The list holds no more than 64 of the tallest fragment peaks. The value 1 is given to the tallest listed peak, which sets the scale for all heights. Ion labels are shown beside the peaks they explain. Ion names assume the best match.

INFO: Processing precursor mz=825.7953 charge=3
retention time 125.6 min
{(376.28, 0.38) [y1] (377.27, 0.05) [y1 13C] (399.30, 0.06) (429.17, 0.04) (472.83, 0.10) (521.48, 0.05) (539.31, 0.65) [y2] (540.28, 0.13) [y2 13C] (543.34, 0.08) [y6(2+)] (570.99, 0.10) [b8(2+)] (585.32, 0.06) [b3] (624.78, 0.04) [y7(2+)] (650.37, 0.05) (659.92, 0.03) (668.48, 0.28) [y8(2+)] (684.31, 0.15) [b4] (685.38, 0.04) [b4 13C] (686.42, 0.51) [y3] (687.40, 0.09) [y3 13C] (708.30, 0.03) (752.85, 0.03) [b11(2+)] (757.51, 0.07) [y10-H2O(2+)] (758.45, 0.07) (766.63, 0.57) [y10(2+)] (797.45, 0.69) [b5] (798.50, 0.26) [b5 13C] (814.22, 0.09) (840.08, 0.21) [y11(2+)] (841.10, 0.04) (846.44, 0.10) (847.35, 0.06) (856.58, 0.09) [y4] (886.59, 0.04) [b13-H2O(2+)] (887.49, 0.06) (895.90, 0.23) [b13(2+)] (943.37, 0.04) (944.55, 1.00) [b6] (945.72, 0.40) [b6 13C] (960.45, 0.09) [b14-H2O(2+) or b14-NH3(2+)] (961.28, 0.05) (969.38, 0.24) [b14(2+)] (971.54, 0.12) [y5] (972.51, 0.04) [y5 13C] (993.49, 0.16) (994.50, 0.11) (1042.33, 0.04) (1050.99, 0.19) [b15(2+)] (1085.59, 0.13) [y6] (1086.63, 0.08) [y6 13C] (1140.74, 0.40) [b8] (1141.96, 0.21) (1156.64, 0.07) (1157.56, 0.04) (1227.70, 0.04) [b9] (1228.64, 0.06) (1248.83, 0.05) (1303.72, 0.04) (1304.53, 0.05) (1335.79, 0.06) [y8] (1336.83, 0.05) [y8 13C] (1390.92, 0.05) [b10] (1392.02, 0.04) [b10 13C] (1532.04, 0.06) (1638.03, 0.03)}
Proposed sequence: [+229.1629]-LNQVIFPVSYNDK[+42.0106]FYK[+229.1629]
Conf.: 0.99
Mods: a TMT 6/10/11-plex tag on the N-terminus, acetylation on K13 and a TMT 6/10/11-plex tag on K16
Share of listed intensity explained: 81%
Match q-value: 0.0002
Protein match: N-alpha-acetyltransferase 50 (NAA50, Q9GZZ1)
Neutral mass: 2474.364 Da
Residues the ladder does not order: L1-Q3, P7-V8

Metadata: Organism of origin: Homo sapiens. Experimental condition: material: cells; health: high grade serous ovarian cancer; extract: acetyl-lysine peptide enrichment (acetylome); multiplexed conditions: cell line pairs (platinum-sensitive and resistant), carboplatin 8 h, 24 h or vehicle, plus bridge channel. Digestion protease: trypsin. Instrument and fragmentation method: Orbitrap Fusion, CID. Fragment tolerance: 0.5 m/z.